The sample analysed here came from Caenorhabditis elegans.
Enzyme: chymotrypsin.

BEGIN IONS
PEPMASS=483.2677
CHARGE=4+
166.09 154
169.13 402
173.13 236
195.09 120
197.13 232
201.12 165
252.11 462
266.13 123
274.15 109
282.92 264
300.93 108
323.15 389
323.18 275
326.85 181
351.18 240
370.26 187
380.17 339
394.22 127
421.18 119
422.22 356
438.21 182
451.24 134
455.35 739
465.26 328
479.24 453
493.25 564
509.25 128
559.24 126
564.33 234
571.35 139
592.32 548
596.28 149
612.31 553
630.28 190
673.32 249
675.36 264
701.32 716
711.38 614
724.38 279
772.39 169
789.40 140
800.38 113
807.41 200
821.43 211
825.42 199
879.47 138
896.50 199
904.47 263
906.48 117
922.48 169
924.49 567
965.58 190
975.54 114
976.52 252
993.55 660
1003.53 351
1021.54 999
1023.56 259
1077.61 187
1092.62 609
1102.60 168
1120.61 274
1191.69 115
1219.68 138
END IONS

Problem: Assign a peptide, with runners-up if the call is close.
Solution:
1) KGHDASKTVVPVVGGHAGIT (prob. 0.99)

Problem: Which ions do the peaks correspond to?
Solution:
- 612.31: y7
- 711.38: y8
- 451.24: y19^4
- 323.18: b3
- 438.21: b4
- 509.25: b5
- 596.28: b6
- 724.38: b7
- 825.42: b8
- 924.49: b9
- 1023.56: b10
- 1120.61: b11
- 1219.68: b12
- 421.18: b4-17
- 807.41: b8-18
- 906.48: b9-18
- 1102.60: b11-18
- 896.50: a9
- 1092.62: a11
- 1191.69: a12
- 252.11: int GGH
- 266.13: int GHA
- 323.15: int GGHA
- 351.18: int VGGH